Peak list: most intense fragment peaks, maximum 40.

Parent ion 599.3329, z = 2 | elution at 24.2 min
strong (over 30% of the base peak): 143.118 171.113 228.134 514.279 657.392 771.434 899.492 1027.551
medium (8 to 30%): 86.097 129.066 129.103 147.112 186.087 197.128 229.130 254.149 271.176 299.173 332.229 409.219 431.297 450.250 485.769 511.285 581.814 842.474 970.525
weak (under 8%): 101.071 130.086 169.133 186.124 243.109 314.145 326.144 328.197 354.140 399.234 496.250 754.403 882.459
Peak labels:
| m/z | ion |
|---|---|
| 147.11 | y1 |
| 332.23 | y3 |
| 431.30 | y4 |
| 657.39 | y6 |
| 771.43 | y7 |
| 842.47 | y8 |
| 899.49 | y9 |
| 450.25 | y9^2 |
| 970.53 | y10 |
| 485.77 | y10^2 |
| 1027.55 | y11 |
| 514.28 | y11^2 |
| 171.11 | b2 |
| 228.13 | b3 |
| 299.17 | b4 |
| 129.10 | y1-H2O |
| 130.09 | y1-NH3 |
| 754.40 | y7-NH3 |
| 882.46 | y9-NH3 |
| 409.22 | b6-H2O |
| 143.12 | a2 |
| 271.18 | a4 |
| 101.07 | int(GA-CO) |
| 129.07 | int(GA) |
| 186.09 | int(AN) |
| 186.12 | int(GK) |
| 243.11 | int(GAN) |
| 314.15 | int(AGAN) |
| 511.29 | int(PEVGK) |
| 86.10 | Imm-L/I |
Rank 1: GLGAGANPEVGKK
Certainty: 99%
Modifications: none | Elemental formula: C51H88N16O17 | Calculated mass: 1196.6513 Da | Precursor mass error: -0.1 ppm | Intensity explained: 90% | Cleavages seen: 9 of 12 | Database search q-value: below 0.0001 | Protein: Cell division protein FtsZ (ftsZ, A0ABM5LVY4) | Residues: 68-80

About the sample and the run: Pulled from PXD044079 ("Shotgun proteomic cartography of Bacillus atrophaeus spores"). The sample originates from Bacillus atrophaeus ATCC 9372. Digestion protease: trypsin. The measurements were made on Q Exactive HF.